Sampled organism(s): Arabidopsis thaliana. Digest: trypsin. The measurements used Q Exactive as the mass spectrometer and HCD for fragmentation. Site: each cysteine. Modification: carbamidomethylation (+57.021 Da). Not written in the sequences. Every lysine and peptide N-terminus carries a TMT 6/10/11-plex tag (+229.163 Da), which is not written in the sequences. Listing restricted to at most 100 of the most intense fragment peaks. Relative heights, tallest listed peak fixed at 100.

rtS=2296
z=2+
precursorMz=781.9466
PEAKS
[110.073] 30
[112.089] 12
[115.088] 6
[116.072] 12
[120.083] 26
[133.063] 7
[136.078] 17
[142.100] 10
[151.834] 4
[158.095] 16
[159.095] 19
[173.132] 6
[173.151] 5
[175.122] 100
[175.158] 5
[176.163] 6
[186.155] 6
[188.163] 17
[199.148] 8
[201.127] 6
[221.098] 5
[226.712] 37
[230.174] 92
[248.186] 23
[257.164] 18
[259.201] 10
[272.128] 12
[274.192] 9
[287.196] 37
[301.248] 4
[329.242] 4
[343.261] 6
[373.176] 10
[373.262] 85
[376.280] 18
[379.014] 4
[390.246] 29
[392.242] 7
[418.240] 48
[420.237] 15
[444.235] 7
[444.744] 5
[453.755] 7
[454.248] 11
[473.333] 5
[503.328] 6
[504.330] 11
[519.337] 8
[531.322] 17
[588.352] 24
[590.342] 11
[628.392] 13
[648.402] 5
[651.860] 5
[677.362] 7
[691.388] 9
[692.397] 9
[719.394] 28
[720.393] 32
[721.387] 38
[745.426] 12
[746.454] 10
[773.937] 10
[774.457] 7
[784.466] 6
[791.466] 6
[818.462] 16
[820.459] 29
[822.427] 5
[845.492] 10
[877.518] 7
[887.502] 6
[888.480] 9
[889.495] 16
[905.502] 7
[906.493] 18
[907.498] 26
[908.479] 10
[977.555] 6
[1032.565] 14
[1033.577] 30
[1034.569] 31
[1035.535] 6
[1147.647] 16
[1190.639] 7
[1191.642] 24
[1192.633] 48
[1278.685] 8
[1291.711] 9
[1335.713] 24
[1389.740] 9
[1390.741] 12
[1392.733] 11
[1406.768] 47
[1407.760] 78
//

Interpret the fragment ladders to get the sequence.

Charge 2+ and m/z 781.9466 put the neutral mass of the precursor at 1561.879 Da.

Take water plus a proton (19.018) as the start and read the y series from the C-terminus:
y1 175.122: +156.104 = R
y2 274.192: +99.070 = V
y3 373.262: +99.070 = V
y 745.426: +372.164 = possibly W + W
y 1032.565: +287.139 = a gap consistent with M + R, or T + W
Last y ion to MH+: 530.32 = a gap (residues unknown)

Series: b; read from: N-terminus; start: a proton (1.007):
b1 287.196: +286.189 = G with the terminal +229.16
b2 418.240: +131.044 = M
b3 531.322: +113.082 = L/I
b4 588.352: +57.030 = G
b5 719.394: +131.042 = M
b6 818.462: +99.068 = V
b7 905.502: +87.040 = S
b 1190.639: +285.137 = a gap consistent with E + R, or V + W
MH+ less water exceeds the last b ion by 354.24, corresponding to a gap (residues unknown)

What the steps support is GMLGMVS[285.137]VVR; they leave the rest open. Each L may be isoleucine.

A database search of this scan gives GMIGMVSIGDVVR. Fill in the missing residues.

285.137 = IGD (calculated 285.132)
Calculated mass 1561.852 Da; observed 1561.879 Da.

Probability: 0.99
Labelled peaks:
| m/z | ion |
|---|---|
| 112.089 | imm. R-NH3 |
| 158.095 | y1-NH3 |
| 175.122 | y1 |
| 230.174 | cleaved tag |
| 257.164 | y2-NH3 |
| 259.201 | a1 |
| 272.128 | internal-GDV |
| 274.192 | y2 |
| 287.196 | b1 |
| 373.176 | internal-SIGD |
| 373.262 | y3 |
| 390.246 | a2 |
| 418.240 | b2 |
| 503.328 | a3 |
| 531.322 | b3 |
| 588.352 | b4 |
| 691.388 | a5 |
| 719.394 | b5 |
| 745.426 | y7 |
| 818.462 | b6 |
| 905.502 | b7 |
| 1032.565 | y10 |
| 1190.639 | b10 |